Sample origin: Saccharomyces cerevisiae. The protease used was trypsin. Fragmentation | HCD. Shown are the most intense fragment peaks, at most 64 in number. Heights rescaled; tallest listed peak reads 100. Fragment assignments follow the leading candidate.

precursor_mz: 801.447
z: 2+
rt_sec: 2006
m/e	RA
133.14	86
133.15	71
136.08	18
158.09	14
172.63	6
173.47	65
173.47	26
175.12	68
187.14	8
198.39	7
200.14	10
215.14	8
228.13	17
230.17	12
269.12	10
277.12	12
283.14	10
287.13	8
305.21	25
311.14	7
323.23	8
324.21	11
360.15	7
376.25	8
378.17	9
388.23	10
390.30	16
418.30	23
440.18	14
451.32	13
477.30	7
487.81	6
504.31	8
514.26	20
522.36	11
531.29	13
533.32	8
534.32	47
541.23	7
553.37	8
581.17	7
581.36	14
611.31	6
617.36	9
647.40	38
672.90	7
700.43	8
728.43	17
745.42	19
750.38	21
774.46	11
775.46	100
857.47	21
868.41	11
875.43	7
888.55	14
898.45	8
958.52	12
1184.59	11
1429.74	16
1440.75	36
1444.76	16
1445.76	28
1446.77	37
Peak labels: y1 +R (175.12); y4 +NLE (531.29); y6 +TI (745.42); y9 +YFE (1184.59); b1 +(+304.21)-L (418.30); b2 +Y (581.36); b3 +F (728.43); b4 +E (857.47); b5 +T (958.52); y1-NH3 (158.09); y2-NH3 (287.13); y4-NH3 (514.26); a1 (390.30); a2 (553.37); a3 (700.43); FET-H2O internal (360.15); FET internal (378.17); YFE internal (440.18); YFET internal (541.23); imm(Y) (136.08); intact tag (305.21)
Best match: (+304.21)-LYFETINLER
Chance of being right: 0.99
Formula: C67[13C]7H116N17[15N]O21; Calculated monoisotopic mass: 1600.8768 Da; Protein match: Multifunctional protein URA2 (URA2, P07259); Observed mass: 1600.879 Da; Stretches of unproven order: N7-E9